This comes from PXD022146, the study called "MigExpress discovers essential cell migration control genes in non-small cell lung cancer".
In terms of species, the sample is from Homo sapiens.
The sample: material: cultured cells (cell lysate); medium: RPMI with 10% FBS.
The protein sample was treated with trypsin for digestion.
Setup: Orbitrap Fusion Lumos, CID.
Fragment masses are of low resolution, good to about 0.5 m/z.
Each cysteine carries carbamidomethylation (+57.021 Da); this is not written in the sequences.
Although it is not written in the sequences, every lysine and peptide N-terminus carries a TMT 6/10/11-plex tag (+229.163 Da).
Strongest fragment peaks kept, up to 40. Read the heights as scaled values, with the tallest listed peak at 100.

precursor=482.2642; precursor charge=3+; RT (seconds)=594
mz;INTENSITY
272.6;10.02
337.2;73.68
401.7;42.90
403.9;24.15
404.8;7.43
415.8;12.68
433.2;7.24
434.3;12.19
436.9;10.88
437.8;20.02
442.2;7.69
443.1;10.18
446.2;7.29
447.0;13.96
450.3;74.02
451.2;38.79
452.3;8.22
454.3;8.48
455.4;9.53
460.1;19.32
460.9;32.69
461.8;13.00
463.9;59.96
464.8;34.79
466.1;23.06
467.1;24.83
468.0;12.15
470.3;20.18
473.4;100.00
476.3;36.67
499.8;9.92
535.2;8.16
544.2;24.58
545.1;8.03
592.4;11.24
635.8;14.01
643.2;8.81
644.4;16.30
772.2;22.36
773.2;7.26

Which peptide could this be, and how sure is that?
ARTDEVPAGGSR, 0.99

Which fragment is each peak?
272.6 (y6 2+), 337.2 (b4 2+), 401.7 (b5 2+), 442.2 (b6-H2O 2+), 447.0 (y5), 476.3 (p-H2O 3+), 499.8 (b7 2+), 535.2 (b8 2+), 544.2 (y6), 545.1 (y6 13C), 592.4 (b10 2+), 635.8 (b11 2+), 643.2 (y7), 772.2 (y8), 773.2 (y8 13C)

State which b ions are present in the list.
b4, b5, b7, b8, b10 and b11.